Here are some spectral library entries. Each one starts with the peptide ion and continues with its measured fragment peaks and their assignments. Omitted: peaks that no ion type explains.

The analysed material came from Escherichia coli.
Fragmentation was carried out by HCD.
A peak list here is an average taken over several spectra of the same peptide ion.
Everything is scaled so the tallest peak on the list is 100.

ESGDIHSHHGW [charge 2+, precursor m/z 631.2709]
102.055;8.5 a_1
110.072;100.0 immonium H
159.092;13.3 immonium W
189.087;8.4 a_2
195.088;15.5 internal HG
199.071;6.8 b_2-H2O
205.097;6.3 y_1
262.119;17.5 y_2
275.125;6.4 internal HH
371.120;15.6 b_4-H2O
380.668;11.5 y_6^2
389.129;8.6 b_4
399.178;29.9 y_3
437.210;11.8 y_7^2
491.711;11.0 b_9-H2O^2
500.716;5.9 b_9^2
520.221;16.1 b_10-H2O^2
523.236;7.2 y_9^2
529.226;14.8 b_10^2
536.235;9.6 y_4
566.750;12.1 y_10^2
621.262;9.1 b_6-H2O
622.266;37.0 p-H2O^2
639.276;6.6 b_6
708.294;6.7 b_7-H2O
760.327;22.1 y_6
835.368;6.0 a_8
845.352;13.0 b_8-H2O
863.365;8.8 b_8
Probability: 0.99